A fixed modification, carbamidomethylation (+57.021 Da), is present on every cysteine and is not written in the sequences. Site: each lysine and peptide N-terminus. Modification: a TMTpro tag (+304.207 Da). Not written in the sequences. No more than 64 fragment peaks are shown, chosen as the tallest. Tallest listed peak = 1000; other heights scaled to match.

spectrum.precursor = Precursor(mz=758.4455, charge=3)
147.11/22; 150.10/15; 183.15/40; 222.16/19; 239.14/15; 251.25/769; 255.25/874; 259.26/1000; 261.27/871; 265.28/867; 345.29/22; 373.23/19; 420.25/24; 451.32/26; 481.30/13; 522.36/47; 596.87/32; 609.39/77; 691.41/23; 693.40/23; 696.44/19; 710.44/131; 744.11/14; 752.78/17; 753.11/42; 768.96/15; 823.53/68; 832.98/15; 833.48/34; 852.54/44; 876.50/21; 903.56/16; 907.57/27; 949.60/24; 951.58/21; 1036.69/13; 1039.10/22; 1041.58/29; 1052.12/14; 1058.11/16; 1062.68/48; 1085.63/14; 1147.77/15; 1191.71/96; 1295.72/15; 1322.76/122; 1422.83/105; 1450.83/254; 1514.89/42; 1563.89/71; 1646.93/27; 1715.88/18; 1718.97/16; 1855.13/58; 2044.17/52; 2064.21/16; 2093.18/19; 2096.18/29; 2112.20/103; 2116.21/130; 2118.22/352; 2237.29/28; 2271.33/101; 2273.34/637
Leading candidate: DKPIEMQLTSAK [high]
Chemical formula: C82[13C]21H176N18[15N]6O29S
Calculated mass: 2272.3282 Da
Precursor mass error: -6.0 ppm
Backbone bonds with an ion: 11 of 11
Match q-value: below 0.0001
Measured neutral mass: 2272.315 Da
Order not shown by the fragments: none
Peaks accounted for:
147.11/22 ?; 150.10/15 ?; 183.15/40 ?; 222.16/19 ?; 239.14/15 ?; 251.25/769 ?; 255.25/874 ?; 259.26/1000 ?; 261.27/871 ?; 265.28/867 ?; 345.29/22 ?; 373.23/19 ?; 420.25/24 b1; 451.32/26 y1; 481.30/13 ?; 522.36/47 y2; 596.87/32 ?; 609.39/77 y3; 691.41/23 ?; 693.40/23 y4-NH3; 696.44/19 ?; 710.44/131 y4; 744.11/14 ?; 752.78/17 precursor-NH3+++; 753.11/42 precursor-NH3+++ isotope; 768.96/15 ?; 823.53/68 y5; 832.98/15 b9++; 833.48/34 ?; 852.54/44 b2; 876.50/21 b10++; 903.56/16 ?; 907.57/27 ?; 949.60/24 b3; 951.58/21 y6; 1036.69/13 ?; 1039.10/22 ?; 1041.58/29 ?; 1052.12/14 ?; 1058.11/16 ?; 1062.68/48 b4; 1085.63/14 ?; 1147.77/15 ?; 1191.71/96 b5; 1295.72/15 ?; 1322.76/122 b6; 1422.83/105 a7; 1450.83/254 b7; 1514.89/42 ?; 1563.89/71 b8; 1646.93/27 b9-H2O; 1715.88/18 ?; 1718.97/16 ?; 1855.13/58 ?; 2044.17/52 ?; 2064.21/16 ?; 2093.18/19 ?; 2096.18/29 ?; 2112.20/103 ?; 2116.21/130 ?; 2118.22/352 ?; 2237.29/28 ?; 2271.33/101 ?; 2273.34/637 precursor

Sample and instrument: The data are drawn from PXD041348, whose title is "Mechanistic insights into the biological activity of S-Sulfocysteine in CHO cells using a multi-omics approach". Taxon: Cricetulus griseus. Recorded for this sample: run type: fraction series; strain: CHO-K1 GS; material: cells; extract: tryptic peptides, high pH reversed-phase fraction; fraction: fraction 3. enzyme=trypsin. Note that the instrument was timsTOF Pro.